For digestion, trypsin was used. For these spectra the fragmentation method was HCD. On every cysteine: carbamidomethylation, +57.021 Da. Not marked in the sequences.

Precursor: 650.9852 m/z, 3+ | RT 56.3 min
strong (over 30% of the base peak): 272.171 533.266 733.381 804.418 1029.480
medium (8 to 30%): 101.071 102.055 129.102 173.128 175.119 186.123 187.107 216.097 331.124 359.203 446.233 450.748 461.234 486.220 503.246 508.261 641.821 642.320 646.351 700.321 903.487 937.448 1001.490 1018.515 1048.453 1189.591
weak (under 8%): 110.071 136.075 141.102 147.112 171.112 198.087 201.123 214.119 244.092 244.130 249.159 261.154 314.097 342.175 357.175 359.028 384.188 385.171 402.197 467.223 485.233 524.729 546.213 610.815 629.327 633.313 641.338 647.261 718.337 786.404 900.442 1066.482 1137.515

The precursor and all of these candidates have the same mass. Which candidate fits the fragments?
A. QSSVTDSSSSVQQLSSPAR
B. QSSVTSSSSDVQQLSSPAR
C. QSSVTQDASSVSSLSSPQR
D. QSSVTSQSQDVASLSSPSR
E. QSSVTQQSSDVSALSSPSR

Answer: D
The b and y ions that match come to 4 for A, 4 for B, 5 for C, 14 for D and 12 for E.

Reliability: almost certain, 99%
Marked peaks: 175.119 -> y1; 359.203 -> y3; 446.233 -> y4; 533.266 -> y5; 646.351 -> y6; 733.381 -> y7; 804.418 -> y8; 903.487 -> y9; 1018.515 -> y10; 216.097 -> b2; 402.197 -> b4; 503.246 -> b5; 718.337 -> b7; 1048.453 -> b10; 342.175 -> y3-17; 629.327 -> y6-17; 786.404 -> y8-18; 1001.490 -> y10-17; 198.087 -> b2-18; 384.188 -> b4-18; 385.171 -> b4-17; 485.233 -> b5-18; 486.220 -> b5-17; 700.321 -> b7-18; 101.071 -> a1; 171.112 -> int VA; 173.128 -> int VT-28; 187.107 -> int SV; 201.123 -> int VT; 244.092 -> int QD; 331.124 -> int SQD